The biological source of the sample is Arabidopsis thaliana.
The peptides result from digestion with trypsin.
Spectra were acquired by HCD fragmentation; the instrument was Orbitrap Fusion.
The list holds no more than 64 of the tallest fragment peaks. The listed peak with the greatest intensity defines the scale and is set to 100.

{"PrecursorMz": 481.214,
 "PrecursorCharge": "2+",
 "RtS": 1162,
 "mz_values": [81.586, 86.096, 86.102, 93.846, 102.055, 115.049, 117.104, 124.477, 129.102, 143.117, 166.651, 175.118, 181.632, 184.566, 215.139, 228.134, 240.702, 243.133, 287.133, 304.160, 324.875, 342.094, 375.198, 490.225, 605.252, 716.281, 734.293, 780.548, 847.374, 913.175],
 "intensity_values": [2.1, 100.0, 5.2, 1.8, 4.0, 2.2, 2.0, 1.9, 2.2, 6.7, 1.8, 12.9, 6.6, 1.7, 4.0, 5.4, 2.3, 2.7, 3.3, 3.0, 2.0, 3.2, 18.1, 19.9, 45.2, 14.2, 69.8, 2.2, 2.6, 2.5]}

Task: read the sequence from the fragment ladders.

For the precursor at m/z 481.214 in charge state 2+, the neutral mass is 960.413 Da.

Starting from water plus a proton (19.018), the y series reads from the C-terminus:
y1 175.118: +156.100 = R
y2 304.160: +129.042 = E
y3 375.198: +71.038 = A
y4 490.225: +115.027 = D
y5 605.252: +115.027 = D
y6 734.293: +129.041 = E
y7 847.374: +113.081 = L/I
From the final y ion to the whole peptide (MH+): 114.05 = tentatively N, or G + G

The b-ion series, read from the N-terminus, with a start of 1.007 (one proton):
b? 115.049: +114.042 = tentatively N, or G + G
b? 228.134: +113.085 = L/I

Partial sequence: <gap 114.042>LEDDAER. I and L are not distinguished.

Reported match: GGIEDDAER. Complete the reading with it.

114.042 = GG (calculated 114.043)
Total: 960.415 Da calculated, 960.413 Da from the precursor.

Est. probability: 99%
Identified fragments: 86.096 Imm-L/I, 734.293 y_6, 605.252 y_5, 490.225 y_4, 375.198 y_3, 716.281 y_6-18, 175.118 y_1, 228.134 b_3, 215.139 IE-28 internal, 102.055 Imm-E, 287.133 y_2-17, 304.160 y_2, 243.133 IE internal, 847.374 y_7, 115.049 b_2